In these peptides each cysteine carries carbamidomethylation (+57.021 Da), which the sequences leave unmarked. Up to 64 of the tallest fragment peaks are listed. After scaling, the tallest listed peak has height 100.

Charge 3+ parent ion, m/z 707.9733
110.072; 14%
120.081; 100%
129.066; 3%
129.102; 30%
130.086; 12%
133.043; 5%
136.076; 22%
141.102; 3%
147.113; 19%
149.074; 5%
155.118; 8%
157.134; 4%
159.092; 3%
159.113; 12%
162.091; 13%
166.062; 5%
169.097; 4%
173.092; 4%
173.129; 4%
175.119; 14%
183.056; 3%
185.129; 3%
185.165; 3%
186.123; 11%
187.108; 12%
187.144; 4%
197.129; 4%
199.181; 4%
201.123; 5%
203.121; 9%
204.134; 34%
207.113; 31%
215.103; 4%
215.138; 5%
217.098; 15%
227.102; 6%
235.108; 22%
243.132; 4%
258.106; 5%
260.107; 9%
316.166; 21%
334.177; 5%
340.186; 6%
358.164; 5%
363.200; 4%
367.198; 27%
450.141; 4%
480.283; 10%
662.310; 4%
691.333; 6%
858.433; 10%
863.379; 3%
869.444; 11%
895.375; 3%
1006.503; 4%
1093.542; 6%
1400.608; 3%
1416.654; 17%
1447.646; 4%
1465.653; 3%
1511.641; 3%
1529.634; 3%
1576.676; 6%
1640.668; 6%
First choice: FSVMQECM[+15.9949]SHYPELYGK (very high)
Modifications: oxidation on M8; Monoisotopic mass: 2120.9006 Da; Error: -1.2 ppm; Explained intensity: 72%; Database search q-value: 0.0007; Measured neutral mass: 2120.898 Da
Assignments:
m/z 120.081: F immonium
m/z 204.134: y2
m/z 207.113: a2
m/z 129.102: y1-H2O
m/z 367.198: y3
m/z 235.108: b2
m/z 136.076: Y immonium
m/z 316.166: b3-H2O
m/z 147.113: y1
m/z 217.098: b2-H2O
m/z 110.072: H immonium
m/z 187.108: y2-NH3
m/z 130.086: y1-NH3
m/z 869.444: y7
m/z 186.123: y2-H2O
m/z 480.283: y4
m/z 260.107: internal-MQ
m/z 340.186: internal-PEL
m/z 227.102: internal-PE
m/z 1093.542: y9
m/z 1640.668: y13-NH3
m/z 334.177: b3
m/z 133.043: C(cam) immonium
m/z 215.138: internal-EL-CO
m/z 258.106: internal-QE
m/z 1006.503: y8
m/z 243.132: internal-EL
m/z 1400.608: y11
m/z 1511.641: y12-H2O
m/z 1465.653: y12-CH4SO
m/z 1529.634: y12

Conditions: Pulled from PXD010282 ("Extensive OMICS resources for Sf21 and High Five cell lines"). The study covers Spodoptera frugiperda and Trichoplusia ni. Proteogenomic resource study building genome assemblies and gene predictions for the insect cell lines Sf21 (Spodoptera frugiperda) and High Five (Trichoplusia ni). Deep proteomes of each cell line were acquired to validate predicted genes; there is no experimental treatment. Conditions of this sample: strain: Sf21; material: cells; extract: tryptic peptides, high pH reversed-phase prefractionated; method: MaxQuant Andromeda peak list, HCD FTMS. For digestion, trypsin was used. These are deconvoluted peaks, so an ion of higher charge, the precursor included, can appear at its 1+ m/z.